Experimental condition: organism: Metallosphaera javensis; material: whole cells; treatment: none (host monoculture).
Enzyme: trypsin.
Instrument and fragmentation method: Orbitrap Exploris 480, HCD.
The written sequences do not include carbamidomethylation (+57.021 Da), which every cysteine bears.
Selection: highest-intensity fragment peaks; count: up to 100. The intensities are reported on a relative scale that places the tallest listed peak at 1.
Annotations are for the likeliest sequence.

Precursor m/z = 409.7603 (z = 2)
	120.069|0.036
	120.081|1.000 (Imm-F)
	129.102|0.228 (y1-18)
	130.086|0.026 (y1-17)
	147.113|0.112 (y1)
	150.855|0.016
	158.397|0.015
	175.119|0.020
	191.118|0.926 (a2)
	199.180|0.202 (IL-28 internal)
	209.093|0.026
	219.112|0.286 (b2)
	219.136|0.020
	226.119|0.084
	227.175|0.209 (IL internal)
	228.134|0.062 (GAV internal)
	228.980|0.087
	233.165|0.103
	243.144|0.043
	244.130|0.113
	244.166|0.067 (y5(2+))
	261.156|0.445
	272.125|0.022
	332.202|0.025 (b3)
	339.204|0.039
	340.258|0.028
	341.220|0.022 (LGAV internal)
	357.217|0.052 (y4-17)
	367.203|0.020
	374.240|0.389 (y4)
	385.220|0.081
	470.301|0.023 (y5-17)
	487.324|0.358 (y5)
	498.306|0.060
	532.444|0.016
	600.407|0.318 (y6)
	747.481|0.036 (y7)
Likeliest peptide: AFILGAVK (prob. 99%)
Monoisotopic mass: 817.5062 Da | Mass error: -0.2 ppm | Intensity explained: 77% | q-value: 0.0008 | Neutral mass: 817.506 Da | Order not fixed by the main ion series: G5-V7